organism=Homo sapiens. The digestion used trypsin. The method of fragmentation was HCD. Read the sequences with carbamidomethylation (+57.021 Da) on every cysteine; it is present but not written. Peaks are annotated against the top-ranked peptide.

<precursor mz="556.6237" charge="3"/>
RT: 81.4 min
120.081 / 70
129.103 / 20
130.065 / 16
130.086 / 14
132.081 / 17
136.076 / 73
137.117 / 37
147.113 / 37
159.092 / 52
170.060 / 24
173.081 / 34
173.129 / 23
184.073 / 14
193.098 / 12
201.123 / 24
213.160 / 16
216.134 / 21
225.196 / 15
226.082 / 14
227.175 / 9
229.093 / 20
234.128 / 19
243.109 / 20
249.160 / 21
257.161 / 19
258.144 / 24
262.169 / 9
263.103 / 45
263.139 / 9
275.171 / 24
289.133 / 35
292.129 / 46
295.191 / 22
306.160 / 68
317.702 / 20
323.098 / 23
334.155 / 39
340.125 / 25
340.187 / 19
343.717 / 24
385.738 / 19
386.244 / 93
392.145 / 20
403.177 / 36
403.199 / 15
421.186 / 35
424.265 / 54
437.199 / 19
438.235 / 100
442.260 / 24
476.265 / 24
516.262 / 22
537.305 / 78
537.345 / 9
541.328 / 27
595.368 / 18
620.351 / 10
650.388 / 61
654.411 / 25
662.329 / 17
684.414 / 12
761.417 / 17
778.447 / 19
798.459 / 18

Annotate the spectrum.
imm F at 120.08; y(1)-H2O+ at 129.10; y(1)-NH3+ at 130.09; imm Y at 136.08; y(1)+ at 147.11; imm W at 159.09; internal SI-CO at 173.13; internal SI at 201.12; internal LV at 213.16; internal NN at 229.09; internal QN at 243.11; y(2)-H2O+ at 257.16; y(2)-NH3+ at 258.14; internal VY at 263.14; y(2)+ at 275.17; internal YQ at 292.13; a(2)+ at 306.16; b(2)+ at 334.16; b(3)-H2O+ at 403.18; b(3)+ at 421.19; y(3)+ at 438.24; b(4)-H2O+ at 516.26; y(4)+ at 537.31; y(5)+ at 650.39; b(5)+ at 662.33; y(6)-NH3+ at 761.42; y(6)+ at 778.45

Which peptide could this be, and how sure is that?
WFSIQNNQLVYQK, 0.99

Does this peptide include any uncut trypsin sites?
There are none.